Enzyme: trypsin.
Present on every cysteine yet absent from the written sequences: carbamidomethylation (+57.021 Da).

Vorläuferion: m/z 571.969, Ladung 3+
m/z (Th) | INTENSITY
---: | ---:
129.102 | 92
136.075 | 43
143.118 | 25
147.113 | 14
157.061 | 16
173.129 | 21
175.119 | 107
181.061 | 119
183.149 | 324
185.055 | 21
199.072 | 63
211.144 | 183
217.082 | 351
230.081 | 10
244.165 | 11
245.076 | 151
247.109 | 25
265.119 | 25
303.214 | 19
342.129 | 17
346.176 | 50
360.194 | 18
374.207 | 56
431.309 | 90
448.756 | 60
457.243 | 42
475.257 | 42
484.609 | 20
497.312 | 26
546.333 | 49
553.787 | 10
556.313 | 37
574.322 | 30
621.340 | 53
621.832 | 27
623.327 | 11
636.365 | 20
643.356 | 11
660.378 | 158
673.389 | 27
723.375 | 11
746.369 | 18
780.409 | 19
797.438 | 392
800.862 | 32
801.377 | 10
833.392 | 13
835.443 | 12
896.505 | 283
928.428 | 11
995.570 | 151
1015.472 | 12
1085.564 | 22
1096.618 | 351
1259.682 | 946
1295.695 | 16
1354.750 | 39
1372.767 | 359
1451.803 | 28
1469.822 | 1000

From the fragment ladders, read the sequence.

At charge 3+, a precursor m/z of 571.969 gives a neutral mass of 1712.885 Da.

y ladder from the C-terminus, baseline water + proton = 19.018:
y1 175.119: +156.101 = R
y2 303.214: +128.095 = K
y3 431.309: +128.095 = K
y4 546.333: +115.024 = D
y5 660.378: +114.045 = N
y6 797.438: +137.060 = H
y7 896.505: +99.067 = V
y8 995.570: +99.065 = V
y9 1096.618: +101.048 = T
y10 1259.682: +163.064 = Y
y11 1372.767: +113.085 = L/I
y12 1469.822: +97.055 = P
The gap from the last y ion to the whole peptide (MH+) is 244.07, which corresponds to maybe D + E, or M(+15.99) + P; order not shown

Start at 1.007 (a proton) and follow the b series from the N-terminus:
b2 245.076: +244.069 = maybe D + E, or M(+15.99) + P; order not shown
b3 342.129: +97.053 = P

Result: <gap 244.069>PLYTVVHNDKKR, incomplete where a mass is shown. Read L as L or I.

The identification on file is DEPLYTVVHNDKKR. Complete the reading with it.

244.069 = DE (calculated 244.070)
Its calculated mass is 1712.885 Da, and the precursor gives 1712.885.

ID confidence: 99%
Matched peaks:
- y1 +R, 175.119
- y2 +K, 303.214
- y3 +K, 431.309
- y4 +D, 546.333
- y5 +N, 660.378
- y6 +H, 797.438
- y7 +V, 896.505
- y7(2+), 448.756
- y8 +V, 995.570
- y9 +T, 1096.618
- y10 +Y, 1259.682
- y11 +L, 1372.767
- y12 +P, 1469.822
- b2 +DE, 245.076
- b3 +P, 342.129
- y5-NH3, 643.356
- y6-NH3, 780.409
- y10-H2O(2+), 621.340
- y10-NH3(2+), 621.832
- y11-H2O, 1354.750
- y12-H2O, 1451.803
- a2, 217.082
- int(PL-CO), 183.149
- int(PL), 211.144
- int(YT-H2O), 247.109
- int(YT), 265.119
- int(PLY), 374.207
- int(PLYT), 475.257
- int(PLYTV), 574.322
- int(PLYTVV), 673.389
- imm. Y, 136.075